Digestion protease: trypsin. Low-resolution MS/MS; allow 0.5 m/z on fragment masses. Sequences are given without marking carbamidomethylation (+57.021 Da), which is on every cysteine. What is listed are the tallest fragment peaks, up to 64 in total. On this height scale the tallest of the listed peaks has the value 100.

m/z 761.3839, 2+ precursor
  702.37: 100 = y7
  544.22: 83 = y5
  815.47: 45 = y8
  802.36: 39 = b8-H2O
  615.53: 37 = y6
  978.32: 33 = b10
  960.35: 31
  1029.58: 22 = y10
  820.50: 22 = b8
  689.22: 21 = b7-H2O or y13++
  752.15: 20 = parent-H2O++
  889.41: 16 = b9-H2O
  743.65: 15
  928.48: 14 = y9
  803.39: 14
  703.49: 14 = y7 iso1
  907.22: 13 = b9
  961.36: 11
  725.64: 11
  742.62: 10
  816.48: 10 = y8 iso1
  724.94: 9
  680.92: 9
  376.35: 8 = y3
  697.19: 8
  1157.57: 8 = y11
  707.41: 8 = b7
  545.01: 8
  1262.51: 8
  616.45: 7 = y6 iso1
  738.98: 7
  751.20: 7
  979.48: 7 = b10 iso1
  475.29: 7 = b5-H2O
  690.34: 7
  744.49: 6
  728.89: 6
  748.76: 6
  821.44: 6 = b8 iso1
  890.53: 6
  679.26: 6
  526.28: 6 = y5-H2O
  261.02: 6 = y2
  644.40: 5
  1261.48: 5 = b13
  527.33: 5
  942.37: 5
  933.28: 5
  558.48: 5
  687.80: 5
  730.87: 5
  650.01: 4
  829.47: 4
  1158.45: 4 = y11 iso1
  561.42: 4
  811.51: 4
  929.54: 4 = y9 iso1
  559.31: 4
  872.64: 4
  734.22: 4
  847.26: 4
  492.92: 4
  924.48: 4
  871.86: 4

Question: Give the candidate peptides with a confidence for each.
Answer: SGGYQTLISAPADNK (confidence 0.99)

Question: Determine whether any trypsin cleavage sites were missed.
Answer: No missed cleavages.

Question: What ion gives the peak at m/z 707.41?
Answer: At m/z 707.41 the ion is b7, which denotes the first 7 residues (SGGYQTL), charge 1+.

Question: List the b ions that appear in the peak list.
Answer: b7, b8, b9, b10 and b13.